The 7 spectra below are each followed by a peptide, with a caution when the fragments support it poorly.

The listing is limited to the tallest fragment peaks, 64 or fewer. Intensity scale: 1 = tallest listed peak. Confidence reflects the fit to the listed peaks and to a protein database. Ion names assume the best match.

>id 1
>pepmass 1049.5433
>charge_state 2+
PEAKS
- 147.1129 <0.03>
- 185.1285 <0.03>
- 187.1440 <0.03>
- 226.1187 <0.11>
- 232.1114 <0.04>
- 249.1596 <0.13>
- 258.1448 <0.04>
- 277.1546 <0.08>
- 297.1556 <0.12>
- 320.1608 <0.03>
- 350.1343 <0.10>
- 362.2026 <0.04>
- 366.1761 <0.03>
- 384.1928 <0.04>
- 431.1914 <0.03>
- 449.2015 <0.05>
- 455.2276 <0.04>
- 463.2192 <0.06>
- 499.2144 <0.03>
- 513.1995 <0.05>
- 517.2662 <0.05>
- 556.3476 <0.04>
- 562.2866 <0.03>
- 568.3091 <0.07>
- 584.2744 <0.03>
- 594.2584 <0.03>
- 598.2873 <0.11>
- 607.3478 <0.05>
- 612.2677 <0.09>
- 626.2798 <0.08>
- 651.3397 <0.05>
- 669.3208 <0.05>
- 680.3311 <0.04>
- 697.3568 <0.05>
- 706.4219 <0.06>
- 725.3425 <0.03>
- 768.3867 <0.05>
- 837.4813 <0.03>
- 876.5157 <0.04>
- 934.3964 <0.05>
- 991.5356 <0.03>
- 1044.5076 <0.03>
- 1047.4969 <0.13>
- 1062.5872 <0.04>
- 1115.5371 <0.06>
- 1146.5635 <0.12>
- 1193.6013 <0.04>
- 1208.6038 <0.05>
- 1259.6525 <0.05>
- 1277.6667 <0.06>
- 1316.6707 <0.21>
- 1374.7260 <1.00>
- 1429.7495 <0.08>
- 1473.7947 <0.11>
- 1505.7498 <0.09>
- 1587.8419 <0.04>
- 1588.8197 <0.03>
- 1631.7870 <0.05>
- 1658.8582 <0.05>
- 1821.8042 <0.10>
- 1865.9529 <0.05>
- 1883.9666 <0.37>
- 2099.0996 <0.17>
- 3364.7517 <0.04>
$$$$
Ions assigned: y1 at 147.1129, a2 at 187.1440, y3-NH3 at 258.1448, internal PQA at 297.1556, y4 at 362.2026, internal PQASA at 455.2276, internal PQASAL at 568.3091, b7-H2O at 651.3397, y10 at 1047.4969, y11 at 1146.5635, y12 at 1259.6525, y13 at 1316.6707, y14 at 1429.7495, y16 at 1587.8419, y17 at 1658.8582, y19-H2O at 1865.9529, y19 at 1883.9666
Candidates, best first:
* TIPQASALGLVLNDVDESAGK, high
Modified residues: none | Elemental formula: C90H152N24O33 | Calculated monoisotopic mass: 2097.0954 Da

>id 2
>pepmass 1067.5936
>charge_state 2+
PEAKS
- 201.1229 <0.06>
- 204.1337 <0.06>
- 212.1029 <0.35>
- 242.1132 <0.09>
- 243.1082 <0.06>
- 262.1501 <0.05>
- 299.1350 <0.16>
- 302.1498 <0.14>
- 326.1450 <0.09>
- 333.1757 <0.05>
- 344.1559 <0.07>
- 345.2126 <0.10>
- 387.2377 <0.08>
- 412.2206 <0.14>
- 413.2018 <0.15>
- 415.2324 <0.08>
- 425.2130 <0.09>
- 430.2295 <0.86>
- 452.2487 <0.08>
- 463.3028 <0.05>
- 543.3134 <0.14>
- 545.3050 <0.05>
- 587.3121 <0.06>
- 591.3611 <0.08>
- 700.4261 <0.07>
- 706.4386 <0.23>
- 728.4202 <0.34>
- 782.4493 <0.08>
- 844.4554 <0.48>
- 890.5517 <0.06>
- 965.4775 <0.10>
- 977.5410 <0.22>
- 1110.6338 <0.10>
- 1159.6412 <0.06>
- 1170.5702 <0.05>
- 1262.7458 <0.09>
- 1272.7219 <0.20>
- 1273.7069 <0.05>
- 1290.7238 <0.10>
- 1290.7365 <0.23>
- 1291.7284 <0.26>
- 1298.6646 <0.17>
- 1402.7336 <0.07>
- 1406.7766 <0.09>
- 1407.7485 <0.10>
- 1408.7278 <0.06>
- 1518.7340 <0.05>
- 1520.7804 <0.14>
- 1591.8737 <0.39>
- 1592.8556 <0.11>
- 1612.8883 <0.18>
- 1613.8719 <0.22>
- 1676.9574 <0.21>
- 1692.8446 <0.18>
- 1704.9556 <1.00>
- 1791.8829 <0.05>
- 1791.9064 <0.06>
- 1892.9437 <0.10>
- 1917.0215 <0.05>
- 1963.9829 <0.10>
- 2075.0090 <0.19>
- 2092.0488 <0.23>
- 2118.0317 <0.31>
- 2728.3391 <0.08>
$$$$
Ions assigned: y2-H2O at 201.1229, internal PN at 212.1029, internal PNS at 299.1350, internal PGF at 302.1498, y3 at 333.1757, y4-H2O at 412.2206, y4-NH3 at 413.2018, internal IPGF at 415.2324, y4 at 430.2295, b4 at 463.3028, y5 at 543.3134, b5 at 591.3611, a6 at 700.4261, b6 at 728.4202, y8 at 844.4554, b11-H2O at 1159.6412, b12-H2O at 1272.7219, b12-NH3 at 1273.7069, b12 at 1290.7365, y14 at 1406.7766, b15 at 1591.8737, a16 at 1676.9574, b16 at 1704.9556, y17-NH3 at 1791.9064
Candidates, best first:
* VILHQHPPGPTIPGFLPNSL, high
Modified residues: none | Elemental formula: C101H156N26O25 | Calculated monoisotopic mass: 2133.1735 Da

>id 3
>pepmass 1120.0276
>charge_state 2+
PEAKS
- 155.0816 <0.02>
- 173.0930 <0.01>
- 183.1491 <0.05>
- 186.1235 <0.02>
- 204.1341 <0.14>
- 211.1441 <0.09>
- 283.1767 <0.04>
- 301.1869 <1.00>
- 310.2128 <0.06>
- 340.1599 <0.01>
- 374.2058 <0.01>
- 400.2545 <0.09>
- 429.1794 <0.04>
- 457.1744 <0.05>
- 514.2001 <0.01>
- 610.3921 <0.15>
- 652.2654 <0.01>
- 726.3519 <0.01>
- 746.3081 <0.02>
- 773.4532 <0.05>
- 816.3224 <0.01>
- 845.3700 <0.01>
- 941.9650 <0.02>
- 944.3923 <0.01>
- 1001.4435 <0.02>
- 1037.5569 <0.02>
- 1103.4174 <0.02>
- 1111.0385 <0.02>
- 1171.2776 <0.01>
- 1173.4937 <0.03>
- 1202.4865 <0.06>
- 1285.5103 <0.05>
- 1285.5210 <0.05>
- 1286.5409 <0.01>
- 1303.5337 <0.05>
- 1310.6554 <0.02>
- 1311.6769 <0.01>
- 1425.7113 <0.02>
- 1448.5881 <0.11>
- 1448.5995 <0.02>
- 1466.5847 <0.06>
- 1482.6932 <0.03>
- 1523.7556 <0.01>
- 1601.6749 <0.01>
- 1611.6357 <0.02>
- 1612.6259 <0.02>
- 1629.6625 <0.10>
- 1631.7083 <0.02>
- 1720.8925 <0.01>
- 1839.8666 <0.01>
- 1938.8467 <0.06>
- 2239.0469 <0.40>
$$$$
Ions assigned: internal PG at 155.0816, internal PL-CO at 183.1491, y2-H2O at 186.1235, y2 at 204.1341, internal PL at 211.1441, y3-H2O at 283.1767, y3 at 301.1869, internal PLV at 310.2128, internal YPL at 374.2058, y4 at 400.2545, a4 at 429.1794, b4 at 457.1744, b5 at 514.2001, y6 at 610.3921, b12^2 at 652.2654, y7 at 773.4532, y9 at 1037.5569, b10 at 1103.4174, prec-H2O^2 at 1111.0385, b11 at 1202.4865, b12-H2O at 1285.5210, b12 at 1303.5337, y12 at 1425.7113, b13-H2O at 1448.5881, b13 at 1466.5847, b14-H2O at 1611.6357, b14-NH3 at 1612.6259, b14 at 1629.6625, b17 at 1938.8467, prec at 2239.0469
Candidates, best first:
* C(+39.99)VDVGDGKC(+57.02)EVTYYPLVPGK, moderate

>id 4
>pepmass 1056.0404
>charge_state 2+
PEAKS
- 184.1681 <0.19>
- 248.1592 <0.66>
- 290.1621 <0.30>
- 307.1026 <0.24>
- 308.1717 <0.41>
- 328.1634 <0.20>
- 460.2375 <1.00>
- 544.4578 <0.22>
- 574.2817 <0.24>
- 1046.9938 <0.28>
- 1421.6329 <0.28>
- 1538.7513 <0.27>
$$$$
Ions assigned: y2 at 248.1592, b3-H2O at 290.1621, b3 at 308.1717, y4 at 460.2375, y5 at 574.2817
Candidates, best first:
* GIHLNFYHNLVEVNPDTK picked at isotope +1, low

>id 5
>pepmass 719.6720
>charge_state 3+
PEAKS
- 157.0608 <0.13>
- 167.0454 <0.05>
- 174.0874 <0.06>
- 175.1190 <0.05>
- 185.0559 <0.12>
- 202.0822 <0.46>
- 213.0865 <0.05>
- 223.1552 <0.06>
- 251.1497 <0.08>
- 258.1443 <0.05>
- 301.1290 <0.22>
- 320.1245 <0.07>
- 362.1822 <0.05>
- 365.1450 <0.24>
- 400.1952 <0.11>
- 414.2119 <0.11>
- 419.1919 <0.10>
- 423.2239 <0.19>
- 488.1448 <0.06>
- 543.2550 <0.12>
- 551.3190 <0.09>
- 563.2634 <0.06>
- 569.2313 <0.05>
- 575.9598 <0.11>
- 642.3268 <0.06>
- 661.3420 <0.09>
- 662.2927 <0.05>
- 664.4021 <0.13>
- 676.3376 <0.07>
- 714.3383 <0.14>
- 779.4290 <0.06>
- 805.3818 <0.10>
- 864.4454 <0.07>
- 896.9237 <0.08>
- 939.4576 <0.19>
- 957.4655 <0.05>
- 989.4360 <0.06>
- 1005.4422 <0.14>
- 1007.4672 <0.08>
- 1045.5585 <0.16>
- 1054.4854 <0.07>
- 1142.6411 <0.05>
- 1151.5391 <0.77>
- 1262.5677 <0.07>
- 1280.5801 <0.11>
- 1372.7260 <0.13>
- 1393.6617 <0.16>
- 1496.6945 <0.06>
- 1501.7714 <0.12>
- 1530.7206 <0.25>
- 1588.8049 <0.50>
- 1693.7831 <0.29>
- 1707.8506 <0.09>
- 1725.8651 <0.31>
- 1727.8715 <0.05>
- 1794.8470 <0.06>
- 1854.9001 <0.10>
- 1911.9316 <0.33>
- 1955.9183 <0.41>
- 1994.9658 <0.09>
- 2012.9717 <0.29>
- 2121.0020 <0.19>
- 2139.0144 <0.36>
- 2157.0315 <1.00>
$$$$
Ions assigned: a2 at 174.0874, b2-NH3 at 185.0559, b2 at 202.0822, y2-H2O at 258.1443, b3 at 365.1450, internal VYH at 400.1952, internal YHI at 414.2119, y3 at 423.2239, internal PDC(+57.02)D at 488.1448, b9-H2O^2 at 543.2550, y4 at 551.3190, internal YVYH at 563.2634, y5 at 664.4021, y6 at 779.4290, y14^2 at 896.9237, y7 at 939.4576, b8-NH3 at 989.4360, y8 at 1054.4854, y9 at 1151.5391, y10-H2O at 1262.5677, y10 at 1280.5801, y11 at 1393.6617, y12 at 1530.7206, y13 at 1693.7831, y15 at 1955.9183
Candidates, best first:
* SNYVYHIEPDC(+57.02)DLKFEK, very high
Modified residues: carbamidomethylation on C11 | Elemental formula: C97H141N23O31S | Calculated monoisotopic mass: 2155.9885 Da

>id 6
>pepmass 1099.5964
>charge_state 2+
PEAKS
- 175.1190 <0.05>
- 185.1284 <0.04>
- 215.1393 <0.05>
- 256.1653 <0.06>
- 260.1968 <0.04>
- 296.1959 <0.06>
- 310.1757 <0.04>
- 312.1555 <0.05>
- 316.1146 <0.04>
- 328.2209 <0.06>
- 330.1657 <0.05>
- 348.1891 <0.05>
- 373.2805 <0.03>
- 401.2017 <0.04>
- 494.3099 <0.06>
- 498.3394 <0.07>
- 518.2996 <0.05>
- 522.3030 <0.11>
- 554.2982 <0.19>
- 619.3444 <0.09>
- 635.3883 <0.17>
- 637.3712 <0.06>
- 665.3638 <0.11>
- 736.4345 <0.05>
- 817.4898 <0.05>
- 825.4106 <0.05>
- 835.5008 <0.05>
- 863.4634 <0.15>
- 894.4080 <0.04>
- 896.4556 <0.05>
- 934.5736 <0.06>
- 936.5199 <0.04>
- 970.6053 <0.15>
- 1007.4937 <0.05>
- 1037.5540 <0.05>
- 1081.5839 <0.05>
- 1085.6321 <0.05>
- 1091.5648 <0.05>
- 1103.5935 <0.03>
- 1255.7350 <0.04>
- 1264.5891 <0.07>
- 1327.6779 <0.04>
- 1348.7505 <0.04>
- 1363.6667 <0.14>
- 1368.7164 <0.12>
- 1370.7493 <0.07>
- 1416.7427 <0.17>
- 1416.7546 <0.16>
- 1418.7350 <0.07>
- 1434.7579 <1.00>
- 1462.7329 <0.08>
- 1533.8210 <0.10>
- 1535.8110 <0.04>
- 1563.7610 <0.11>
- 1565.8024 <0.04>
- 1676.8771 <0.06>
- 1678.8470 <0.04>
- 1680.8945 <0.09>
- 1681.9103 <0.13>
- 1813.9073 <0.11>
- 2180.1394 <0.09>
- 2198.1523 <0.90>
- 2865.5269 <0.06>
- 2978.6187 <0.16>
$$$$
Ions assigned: y1 at 175.1190, b2 at 185.1284, b3 at 256.1653, internal LAY at 348.1891, b5 at 518.2996, a6 at 637.3712, b6 at 665.3638, y9 at 1037.5540, y13-H2O at 1416.7427, y13 at 1434.7579, y14 at 1533.8210, y15 at 1680.8945, y15 M+1 at 1681.9103
Candidates, best first:
* ALAYVFVPSNVIAEYVLSSR, high
Modified residues: none | Elemental formula: C103H160N24O29 | Calculated monoisotopic mass: 2197.1783 Da

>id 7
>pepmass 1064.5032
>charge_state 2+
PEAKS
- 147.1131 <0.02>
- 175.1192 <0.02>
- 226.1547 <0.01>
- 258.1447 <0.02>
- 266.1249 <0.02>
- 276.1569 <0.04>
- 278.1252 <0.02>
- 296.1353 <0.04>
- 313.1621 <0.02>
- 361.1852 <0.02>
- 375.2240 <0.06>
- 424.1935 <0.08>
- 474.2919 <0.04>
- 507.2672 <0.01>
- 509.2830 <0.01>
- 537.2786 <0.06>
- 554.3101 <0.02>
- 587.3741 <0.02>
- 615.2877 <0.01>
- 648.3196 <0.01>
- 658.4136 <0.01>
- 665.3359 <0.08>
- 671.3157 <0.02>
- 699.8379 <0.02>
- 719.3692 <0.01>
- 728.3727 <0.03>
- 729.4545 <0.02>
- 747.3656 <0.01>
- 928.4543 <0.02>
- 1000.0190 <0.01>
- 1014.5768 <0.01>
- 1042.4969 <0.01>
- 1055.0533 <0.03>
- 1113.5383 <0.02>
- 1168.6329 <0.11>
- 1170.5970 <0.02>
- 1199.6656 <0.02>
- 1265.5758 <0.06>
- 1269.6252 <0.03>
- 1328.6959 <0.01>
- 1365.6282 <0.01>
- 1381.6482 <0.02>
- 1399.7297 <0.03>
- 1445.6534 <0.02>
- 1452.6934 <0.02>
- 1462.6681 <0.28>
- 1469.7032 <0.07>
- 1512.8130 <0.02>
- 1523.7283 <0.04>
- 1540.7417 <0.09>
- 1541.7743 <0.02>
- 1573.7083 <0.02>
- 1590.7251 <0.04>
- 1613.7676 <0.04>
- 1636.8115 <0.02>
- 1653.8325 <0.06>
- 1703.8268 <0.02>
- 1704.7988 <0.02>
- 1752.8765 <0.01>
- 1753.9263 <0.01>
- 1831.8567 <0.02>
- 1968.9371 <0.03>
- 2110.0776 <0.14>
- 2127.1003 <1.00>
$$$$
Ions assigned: y1 at 175.1192, internal GSI at 258.1447, b3-H2O at 278.1252, b3 at 296.1353, y3 at 361.1852, b4 at 424.1935, internal HQLQ at 507.2672, a5 at 509.2830, b5 at 537.2786, b6-NH3 at 648.3196, b6 at 665.3359, y7 at 747.3656, y13 at 1365.6282, y14-NH3 at 1445.6534, y14 at 1462.6681, y15-NH3 at 1573.7083, y15 at 1590.7251, y16 at 1703.8268, y17 at 1831.8567, y18 at 1968.9371
Candidates, best first:
* SAHQLQPGGFNGWGSIEGER picked at isotope +1, high
Modified residues: none | Elemental formula: C92H135N29O30 | Calculated monoisotopic mass: 2125.9930 Da

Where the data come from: Biological source: Nematostella vectensis. Digestion of the proteins employed trypsin. Spectrometer: Q Exactive. Fragment m/z values are singly charged equivalents where a charge could be assigned, and as recorded otherwise.